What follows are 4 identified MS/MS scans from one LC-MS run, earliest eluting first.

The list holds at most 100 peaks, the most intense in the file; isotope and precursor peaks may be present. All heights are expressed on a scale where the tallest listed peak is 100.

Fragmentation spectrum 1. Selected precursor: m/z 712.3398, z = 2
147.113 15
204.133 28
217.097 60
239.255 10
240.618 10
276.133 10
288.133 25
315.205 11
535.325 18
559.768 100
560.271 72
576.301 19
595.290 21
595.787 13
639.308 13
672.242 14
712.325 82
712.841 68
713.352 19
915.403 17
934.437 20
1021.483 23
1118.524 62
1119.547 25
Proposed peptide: FSAPSKDDVGTDGK 99%
Modifications: none
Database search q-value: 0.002
Marked peaks: 559.768 = y11^2; 560.271 = y11^2+i; 1118.524 = y11; 217.097 = b2-H2O; 204.133 = y2; 288.133 = b3-H2O; 1021.483 = y10; 595.290 = y12^2; 934.437 = y9; 576.301 = y6; 147.113 = y1; 595.787 = y12^2+i

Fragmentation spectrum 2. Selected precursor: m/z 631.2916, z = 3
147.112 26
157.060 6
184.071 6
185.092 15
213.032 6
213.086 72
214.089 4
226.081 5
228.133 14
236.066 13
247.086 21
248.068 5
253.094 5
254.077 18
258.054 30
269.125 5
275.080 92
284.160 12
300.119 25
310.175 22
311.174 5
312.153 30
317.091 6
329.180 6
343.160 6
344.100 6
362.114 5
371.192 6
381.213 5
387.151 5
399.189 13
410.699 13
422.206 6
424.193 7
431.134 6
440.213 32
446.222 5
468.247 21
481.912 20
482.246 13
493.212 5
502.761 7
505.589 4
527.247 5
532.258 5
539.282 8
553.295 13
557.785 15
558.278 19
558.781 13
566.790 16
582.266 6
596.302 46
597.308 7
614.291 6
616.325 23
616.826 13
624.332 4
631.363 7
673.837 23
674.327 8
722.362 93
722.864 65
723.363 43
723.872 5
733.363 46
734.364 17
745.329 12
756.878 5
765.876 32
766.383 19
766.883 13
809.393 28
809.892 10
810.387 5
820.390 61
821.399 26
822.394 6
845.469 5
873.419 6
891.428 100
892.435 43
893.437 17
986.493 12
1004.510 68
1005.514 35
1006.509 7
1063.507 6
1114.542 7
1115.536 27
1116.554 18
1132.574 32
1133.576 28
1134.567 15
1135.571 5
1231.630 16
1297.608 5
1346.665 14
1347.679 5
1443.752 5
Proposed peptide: NC(cam)SSPDVQLASHGASAYK 99%
Modifications: carbamidomethylation on C2
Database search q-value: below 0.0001
Marked peaks: 891.428 = y9; 722.362 = y14^2; 275.080 = b2; 213.086 = internal-PD; 1004.510 = y10; 722.864 = y14^2+i; 820.390 = y8; 596.302 = y6; 733.363 = y7; 892.435 = y9+i; 723.363 = y14^2+2i; 1005.514 = y10+i; 440.213 = internal-PDVQ; 1132.574 = y11; 765.876 = y15^2; 258.054 = b2-NH3; 312.153 = internal-PDV; 1133.576 = y11+i; 809.393 = y16^2; 1115.536 = y11-NH3; 821.399 = y8+i; 147.112 = y1; 300.119 = internal-SPD; 616.325 = y12^2; 673.837 = y13^2; 310.175 = y2; 468.247 = y4; 247.086 = a2; 558.278 = y11-NH3^2; 766.383 = y15^2+i; 893.437 = y9+2i; 734.364 = y7+i; 1231.630 = y12; 566.790 = y11^2; 557.785 = y11-H2O^2; 185.092 = internal-SP; 1346.665 = y13; 228.133 = internal-VQ; 553.295 = internal-PDVQL; 558.781 = y11-NH3^2+i; 399.189 = internal-SPDV; 616.826 = y12^2+i; 410.699 = y8^2; 766.883 = y15^2+2i; 986.493 = y10-H2O; 809.892 = y16^2+i; 539.282 = y5; 597.308 = y6+i; 1006.509 = y10+2i; 502.761 = y10^2; 343.160 = internal-DVQ; 431.134 = b4-H2O; 873.419 = y9-H2O; 344.100 = b3-H2O; 362.114 = b3; 1347.679 = y13+i; 756.878 = y15-H2O^2; 248.068 = internal-C(cam)S; 381.213 = y3; 446.222 = y9^2; 810.387 = y16^2+2i; 387.151 = internal-SSPD; 214.089 = internal-PD+i; 624.332 = internal-PDVQLA

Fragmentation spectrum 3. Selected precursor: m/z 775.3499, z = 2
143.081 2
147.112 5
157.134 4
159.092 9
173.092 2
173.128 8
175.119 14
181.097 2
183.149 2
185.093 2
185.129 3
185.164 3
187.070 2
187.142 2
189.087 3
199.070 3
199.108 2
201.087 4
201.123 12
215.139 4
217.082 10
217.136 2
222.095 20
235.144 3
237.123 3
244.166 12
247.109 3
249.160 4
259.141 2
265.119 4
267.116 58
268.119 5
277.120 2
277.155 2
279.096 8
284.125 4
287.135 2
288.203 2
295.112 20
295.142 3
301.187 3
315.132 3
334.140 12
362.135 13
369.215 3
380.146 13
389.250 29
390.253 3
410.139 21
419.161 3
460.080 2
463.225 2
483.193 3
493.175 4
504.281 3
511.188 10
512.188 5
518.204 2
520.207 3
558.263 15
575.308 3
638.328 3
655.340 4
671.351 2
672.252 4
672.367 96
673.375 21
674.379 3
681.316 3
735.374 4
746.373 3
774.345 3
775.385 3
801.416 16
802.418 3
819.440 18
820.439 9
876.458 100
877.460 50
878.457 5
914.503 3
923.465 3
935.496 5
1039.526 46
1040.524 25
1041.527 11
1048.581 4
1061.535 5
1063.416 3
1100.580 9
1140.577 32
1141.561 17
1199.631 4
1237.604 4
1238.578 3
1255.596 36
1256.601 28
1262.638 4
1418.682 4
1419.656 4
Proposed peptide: MYDTYGFPADLTR 99%
Modifications: none
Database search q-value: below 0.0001
Marked peaks: 876.458 = y8; 672.367 = y6; 267.116 = a2; 877.460 = y8+i; 1039.526 = y9; 1255.596 = y11; 1140.577 = y10; 389.250 = y3; 1256.601 = y11+i; 1040.524 = y9+i; 410.139 = b3; 673.375 = y6+i; 295.112 = b2; 819.440 = y7; 801.416 = y7-H2O; 175.119 = y1; 380.146 = internal-YDT; 362.135 = internal-YDT-H2O; 1041.527 = y9+2i; 217.082 = internal-DT; 511.188 = b4; 820.439 = y7+i; 279.096 = internal-YD; 268.119 = a2+i; 878.457 = y8+2i; 512.188 = b4+i; 493.175 = b4-H2O; 1418.682 = y12; 215.139 = internal-LT; 1237.604 = y11-H2O; 265.119 = internal-TY; 284.125 = internal-PAD; 655.340 = y6-NH3; 802.418 = y7-H2O+i; 575.308 = y5; 1238.578 = y11-NH3; 199.070 = internal-DT-H2O; 390.253 = y3+i; 189.087 = internal-DT-CO; 504.281 = y4; 483.193 = a4; 237.123 = internal-TY-CO; 674.379 = y6+2i; 247.109 = internal-TY-H2O; 187.070 = internal-AD; 259.141 = y2-NH3; 187.142 = internal-LT-CO

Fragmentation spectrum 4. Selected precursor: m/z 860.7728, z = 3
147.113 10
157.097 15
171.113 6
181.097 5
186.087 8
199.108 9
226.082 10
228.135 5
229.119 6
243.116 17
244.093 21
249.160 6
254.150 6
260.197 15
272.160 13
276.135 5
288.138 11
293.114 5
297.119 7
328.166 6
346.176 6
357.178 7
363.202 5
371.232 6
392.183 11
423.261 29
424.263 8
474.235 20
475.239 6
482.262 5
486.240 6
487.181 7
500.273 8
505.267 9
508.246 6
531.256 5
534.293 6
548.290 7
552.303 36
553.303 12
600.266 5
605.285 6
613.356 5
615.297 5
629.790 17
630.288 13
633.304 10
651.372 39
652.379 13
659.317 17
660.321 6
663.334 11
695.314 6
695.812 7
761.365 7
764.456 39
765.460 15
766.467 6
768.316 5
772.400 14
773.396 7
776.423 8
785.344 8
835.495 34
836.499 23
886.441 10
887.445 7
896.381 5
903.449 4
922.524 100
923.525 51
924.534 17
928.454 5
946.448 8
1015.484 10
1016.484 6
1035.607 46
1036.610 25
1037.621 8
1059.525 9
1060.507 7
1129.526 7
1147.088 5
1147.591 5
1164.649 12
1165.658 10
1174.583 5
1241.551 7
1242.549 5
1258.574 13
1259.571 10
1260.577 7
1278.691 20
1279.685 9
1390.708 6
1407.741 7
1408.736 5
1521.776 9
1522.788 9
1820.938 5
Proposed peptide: GVMPTFQGQLNENELSALVEYIK 99%
Modifications: none
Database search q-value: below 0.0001
Marked peaks: 922.524 = y8; 923.525 = y8+i; 1035.607 = y9; 651.372 = y5; 764.456 = y6; 552.303 = y4; 835.495 = y7; 423.261 = y3; 1036.610 = y9+i; 836.499 = y7+i; 244.093 = internal-NE; 474.235 = internal-PTFQ; 1278.691 = y11; 924.534 = y8+2i; 659.317 = internal-PTFQGQ; 260.197 = y2; 157.097 = b2; 765.460 = y6+i; 652.379 = y5+i; 272.160 = internal-LSA; 1164.649 = y10; 553.303 = y4+i; 288.138 = b3; 392.183 = internal-VEY; 633.304 = b6; 1165.658 = y10+i; 226.082 = internal-NE-H2O; 147.113 = y1; 1279.685 = y11+i; 1059.525 = b10; 199.108 = internal-PT; 1521.776 = y13; 1522.788 = y13+i; 505.267 = internal-LVEY; 946.448 = b9; 186.087 = internal-QG; 424.263 = y3+i; 1037.621 = y9+2i; 761.365 = b7; 487.181 = internal-NENE; 1407.741 = y12; 357.178 = internal-LNE; 229.119 = internal-VE; 534.293 = y4-H2O; 660.321 = internal-PTFQGQ+i; 346.176 = internal-PTF; 171.113 = internal-PT-CO; 328.166 = internal-PTF-H2O; 766.467 = y6+2i; 1390.708 = y12-NH3; 371.232 = internal-SALV; 486.240 = b5; 475.239 = internal-PTFQ+i; 254.150 = internal-LSA-H2O; 1147.591 = y20^2+i; 276.135 = internal-FQ; 293.114 = internal-EY; 531.256 = internal-PTFQG; 1408.736 = y12+i; 228.135 = internal-LN; 1147.088 = y20^2; 615.297 = b6-H2O; 181.097 = internal-PT-H2O

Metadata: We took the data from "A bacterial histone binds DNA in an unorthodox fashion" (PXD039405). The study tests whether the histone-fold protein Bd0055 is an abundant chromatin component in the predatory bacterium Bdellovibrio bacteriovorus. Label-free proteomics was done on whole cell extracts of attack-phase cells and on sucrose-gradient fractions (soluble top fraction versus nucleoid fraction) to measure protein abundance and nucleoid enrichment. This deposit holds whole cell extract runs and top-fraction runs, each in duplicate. Recorded for this sample: organism: Bdellovibrio bacteriovorus; material: cells; extract: whole cell extract; method: Q Exactive, HCD, 120 min gradient. Proteins were digested with trypsin. Fragmentation | HCD.